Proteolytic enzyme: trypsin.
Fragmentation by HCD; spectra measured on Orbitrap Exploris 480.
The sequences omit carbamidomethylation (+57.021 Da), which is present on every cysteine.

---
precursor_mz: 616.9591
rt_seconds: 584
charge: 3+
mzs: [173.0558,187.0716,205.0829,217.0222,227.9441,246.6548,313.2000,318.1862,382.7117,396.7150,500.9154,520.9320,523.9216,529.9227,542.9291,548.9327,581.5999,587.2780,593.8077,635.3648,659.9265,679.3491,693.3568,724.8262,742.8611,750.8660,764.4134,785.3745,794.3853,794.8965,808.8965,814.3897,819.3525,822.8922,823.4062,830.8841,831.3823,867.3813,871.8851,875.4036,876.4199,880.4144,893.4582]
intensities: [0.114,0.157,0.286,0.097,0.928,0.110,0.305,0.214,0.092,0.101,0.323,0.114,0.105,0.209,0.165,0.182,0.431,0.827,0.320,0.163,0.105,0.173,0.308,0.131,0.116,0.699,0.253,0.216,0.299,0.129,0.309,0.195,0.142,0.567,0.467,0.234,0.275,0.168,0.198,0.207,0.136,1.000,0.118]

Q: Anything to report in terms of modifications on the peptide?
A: No reportable modification.

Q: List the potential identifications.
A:
- VGRPPQEEHRAQDSGDA [very strong, 99%]

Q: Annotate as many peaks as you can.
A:
173.06: GD internal
187.07: y2-H2O
205.08: y2
313.20: b3
318.19: b6^2
382.71: b7^2
593.81: b10^2
635.36: b6
693.36: b12^2
750.87: b13^2
764.41: b7
785.37: b14-H2O^2
794.39: b14^2
814.39: b15-NH3^2
819.35: y8
822.89: b15^2
871.89: b16-NH3^2
875.40: y16^2
876.42: b8-NH3
880.41: b16^2
893.46: b8

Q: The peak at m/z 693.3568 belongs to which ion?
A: The ion at m/z 693.3568 is b12^2, corresponding to the first 12 residues (VGRPPQEEHRAQ), charge 2+.